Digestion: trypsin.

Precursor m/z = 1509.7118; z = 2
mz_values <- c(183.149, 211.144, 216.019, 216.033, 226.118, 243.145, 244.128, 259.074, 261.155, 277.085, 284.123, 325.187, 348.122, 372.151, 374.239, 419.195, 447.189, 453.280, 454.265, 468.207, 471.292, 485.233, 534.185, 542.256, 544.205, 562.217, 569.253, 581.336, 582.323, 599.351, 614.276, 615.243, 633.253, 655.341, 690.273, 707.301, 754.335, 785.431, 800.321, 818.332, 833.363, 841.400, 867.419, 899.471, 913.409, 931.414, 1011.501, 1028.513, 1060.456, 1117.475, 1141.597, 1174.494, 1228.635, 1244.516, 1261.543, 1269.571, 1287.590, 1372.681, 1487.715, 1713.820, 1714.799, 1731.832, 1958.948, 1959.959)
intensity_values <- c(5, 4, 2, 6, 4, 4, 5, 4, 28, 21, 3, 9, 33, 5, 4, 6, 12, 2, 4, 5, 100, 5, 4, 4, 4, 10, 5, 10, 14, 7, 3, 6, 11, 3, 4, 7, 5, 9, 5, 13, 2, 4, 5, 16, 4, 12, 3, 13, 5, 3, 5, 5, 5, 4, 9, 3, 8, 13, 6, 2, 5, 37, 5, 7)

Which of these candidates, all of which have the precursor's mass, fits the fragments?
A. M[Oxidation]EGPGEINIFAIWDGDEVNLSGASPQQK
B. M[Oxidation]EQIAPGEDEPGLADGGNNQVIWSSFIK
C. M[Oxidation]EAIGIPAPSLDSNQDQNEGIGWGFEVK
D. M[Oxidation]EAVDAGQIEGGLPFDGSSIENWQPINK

The answer is D. How many b and y ions match? 2 for A, 2 for B, 2 for C and 25 for D.

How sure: high
What each peak is: 183.149 [int. LP-CO], 211.144 [int. LP], 226.118 [int. QP], 243.145 [y2-H2O], 244.128 [y2-NH3], 259.074 [b2-H2O], 261.155 [y2], 277.085 [b2], 284.123 [b3-CH4SO], 325.187 [int. PIN], 348.122 [b3], 372.151 [int. DAGQ], 374.239 [y3], 419.195 [a4], 447.189 [b4], 453.280 [y4-H2O], 454.265 [y4-NH3], 471.292 [y4], 544.205 [b5-H2O], 562.217 [b5], 569.253 [b6-CH4SO], 582.323 [y5-NH3], 599.351 [y5], 615.243 [b6-H2O], 633.253 [b6], 690.273 [b7], 754.335 [b8-CH4SO], 785.431 [y6], 800.321 [b8-H2O], 818.332 [b8], 867.419 [b9-CH4SO], 899.471 [y7], 913.409 [b9-H2O], 931.414 [b9], 1028.513 [y8], 1060.456 [b10], 1117.475 [b11], 1141.597 [y9], 1174.494 [b12], 1228.635 [y10], 1269.571 [b13-H2O], 1287.590 [b13], 1372.681 [y12], 1487.715 [y13], 1713.820 [y15-H2O], 1714.799 [y15-NH3], 1731.832 [y15], 1958.948 [y18], 1959.959 [y18 iso1]